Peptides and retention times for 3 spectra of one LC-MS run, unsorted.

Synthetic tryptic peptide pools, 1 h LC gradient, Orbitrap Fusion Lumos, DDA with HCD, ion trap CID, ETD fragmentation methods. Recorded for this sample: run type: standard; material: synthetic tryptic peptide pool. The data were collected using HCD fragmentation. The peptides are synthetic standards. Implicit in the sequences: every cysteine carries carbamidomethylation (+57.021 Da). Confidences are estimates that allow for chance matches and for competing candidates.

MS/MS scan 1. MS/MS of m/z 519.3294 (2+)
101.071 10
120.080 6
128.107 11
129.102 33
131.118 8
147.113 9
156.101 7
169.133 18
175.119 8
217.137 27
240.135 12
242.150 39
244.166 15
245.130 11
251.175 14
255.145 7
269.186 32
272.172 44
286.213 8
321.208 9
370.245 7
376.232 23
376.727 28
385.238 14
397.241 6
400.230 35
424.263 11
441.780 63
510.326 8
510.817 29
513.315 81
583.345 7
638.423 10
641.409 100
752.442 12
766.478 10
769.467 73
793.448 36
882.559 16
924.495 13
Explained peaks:
y5	641.409
y4	513.315
y6	769.467
y7 2+	441.780
y2	272.172
int LQ	242.150
y3	400.230
b2	269.186
p-NH3 2+	510.817
y6-NH3 2+	376.727
y7	882.559
y6 2+	385.238
b2-H2O	251.175
y6-NH3	752.442
a1	128.107
imm(Q)	101.071
b6	766.478
b5	638.423
y5 2+	321.208
p-H2O 2+	510.326
y1	175.119
y2-NH3	255.145
int LQK	370.245
b1	156.101
b3	397.241
Sequence: [+42.0106]-LLQKLQPR
Conf.: 0.85
Runners-up: n/a
Elution time: 41.2 minutes

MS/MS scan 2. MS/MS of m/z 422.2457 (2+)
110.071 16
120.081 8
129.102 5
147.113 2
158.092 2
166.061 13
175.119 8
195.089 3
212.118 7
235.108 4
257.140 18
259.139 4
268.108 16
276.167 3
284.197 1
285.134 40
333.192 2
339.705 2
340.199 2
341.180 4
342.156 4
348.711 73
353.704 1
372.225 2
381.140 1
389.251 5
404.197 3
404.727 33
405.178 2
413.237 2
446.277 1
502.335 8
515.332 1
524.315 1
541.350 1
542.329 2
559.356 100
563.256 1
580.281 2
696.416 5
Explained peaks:
y5	559.356
y6 2+	348.711
b2	285.134
a2	257.140
imm(H)	110.071
y1	175.119
y4	502.335
imm(F)	120.081
y6	696.416
y3	389.251
b3	342.156
y2-NH3	259.139
int HG	195.089
y2	276.167
y6-H2O 2+	339.705
y3-NH3	372.225
y5-NH3	542.329
y1-NH3	158.092
p-H2O 2+	413.237
y6-NH3 2+	340.199
y5-H2O	541.350
int GLL	284.197
Sequence: FHGLLTR
Conf.: 0.99
Runners-up: n/a
Elution time: 26.3 minutes

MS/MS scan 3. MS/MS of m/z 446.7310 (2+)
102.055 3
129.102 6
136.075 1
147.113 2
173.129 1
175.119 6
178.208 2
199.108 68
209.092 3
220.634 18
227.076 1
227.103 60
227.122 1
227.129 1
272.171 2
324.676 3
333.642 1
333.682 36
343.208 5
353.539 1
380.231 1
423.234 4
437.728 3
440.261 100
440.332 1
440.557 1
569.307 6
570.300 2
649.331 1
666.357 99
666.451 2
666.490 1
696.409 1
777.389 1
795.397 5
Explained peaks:
y4	440.261
y6	666.357
a2	199.108
b2	227.103
y6 2+	333.682
y4 2+	220.634
y5	569.307
y1	175.119
y7	795.397
y3	343.208
y4-NH3	423.234
y6-H2O 2+	324.676
p-H2O 2+	437.728
b2-H2O	209.092
imm(E)	102.055
y7-H2O	777.389
y6-NH3	649.331
Sequence: PEPEPPAR
Conf.: 0.99
Runners-up: n/a
Elution time: 14.8 minutes